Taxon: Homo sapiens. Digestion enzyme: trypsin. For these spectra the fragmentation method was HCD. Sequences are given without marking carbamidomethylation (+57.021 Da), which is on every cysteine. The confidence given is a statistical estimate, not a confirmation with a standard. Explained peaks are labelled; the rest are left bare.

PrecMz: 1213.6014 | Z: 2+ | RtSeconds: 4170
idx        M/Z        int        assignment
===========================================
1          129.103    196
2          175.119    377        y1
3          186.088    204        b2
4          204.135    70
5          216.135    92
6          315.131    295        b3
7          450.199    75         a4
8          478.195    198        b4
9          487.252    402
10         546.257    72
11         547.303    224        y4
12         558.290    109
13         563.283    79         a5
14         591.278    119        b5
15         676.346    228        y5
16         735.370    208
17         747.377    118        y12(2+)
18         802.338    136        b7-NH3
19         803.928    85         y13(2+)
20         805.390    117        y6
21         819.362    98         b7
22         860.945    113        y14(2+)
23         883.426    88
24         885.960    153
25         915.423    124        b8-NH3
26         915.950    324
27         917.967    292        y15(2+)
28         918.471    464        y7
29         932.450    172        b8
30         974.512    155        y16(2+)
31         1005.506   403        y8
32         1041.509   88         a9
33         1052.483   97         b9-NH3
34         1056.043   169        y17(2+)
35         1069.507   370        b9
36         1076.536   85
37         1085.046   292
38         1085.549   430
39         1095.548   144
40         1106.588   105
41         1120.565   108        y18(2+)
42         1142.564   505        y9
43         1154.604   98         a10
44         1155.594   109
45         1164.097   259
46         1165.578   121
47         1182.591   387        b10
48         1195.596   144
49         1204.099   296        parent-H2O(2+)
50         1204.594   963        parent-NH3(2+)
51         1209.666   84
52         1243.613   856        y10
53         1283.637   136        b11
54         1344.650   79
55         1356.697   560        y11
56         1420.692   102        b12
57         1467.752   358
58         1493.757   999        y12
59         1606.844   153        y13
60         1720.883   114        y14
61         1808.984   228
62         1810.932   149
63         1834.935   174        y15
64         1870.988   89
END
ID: GQEYINNIHLTHSLEECLVR as its M+1 isotope - 0.90
Modified residues: only the fixed ones
Explained intensity: 70%
Source protein: E3 ubiquitin-protein ligase XIAP (XIAP, P98170)